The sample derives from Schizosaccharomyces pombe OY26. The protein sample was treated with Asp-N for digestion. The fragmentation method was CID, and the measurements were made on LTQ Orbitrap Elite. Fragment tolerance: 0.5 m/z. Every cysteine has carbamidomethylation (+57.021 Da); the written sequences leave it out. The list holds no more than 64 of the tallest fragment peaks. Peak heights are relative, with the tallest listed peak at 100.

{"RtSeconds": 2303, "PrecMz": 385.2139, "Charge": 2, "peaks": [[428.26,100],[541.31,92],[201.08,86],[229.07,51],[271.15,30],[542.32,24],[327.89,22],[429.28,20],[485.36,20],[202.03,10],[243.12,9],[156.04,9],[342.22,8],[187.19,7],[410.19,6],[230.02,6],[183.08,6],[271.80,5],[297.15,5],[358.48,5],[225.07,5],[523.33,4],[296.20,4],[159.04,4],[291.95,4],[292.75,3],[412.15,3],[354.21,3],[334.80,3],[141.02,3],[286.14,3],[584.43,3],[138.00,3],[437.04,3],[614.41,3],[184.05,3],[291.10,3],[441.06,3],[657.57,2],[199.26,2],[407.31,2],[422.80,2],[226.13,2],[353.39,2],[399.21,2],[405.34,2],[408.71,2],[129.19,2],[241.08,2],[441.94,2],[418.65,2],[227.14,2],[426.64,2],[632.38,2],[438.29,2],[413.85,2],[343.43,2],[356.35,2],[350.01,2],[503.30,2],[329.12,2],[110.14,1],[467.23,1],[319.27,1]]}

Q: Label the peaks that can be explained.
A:
y1 +H 156.04
y2 +S 243.12
y4 +GK 428.26
y5 +L 541.31
y5++ 271.15
y6++ +L 327.89
b2 +DL 229.07
b3 +L 342.22
b6 +GKS 614.41
y2-H2O 225.07
y3-NH3 354.21
y4-H2O 410.19
y5-H2O 523.33
a2 201.08
y4 M+1 429.28
y5 M+1 542.32

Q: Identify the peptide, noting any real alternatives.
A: DLLGKSH
Reliability: 99%
Next best: none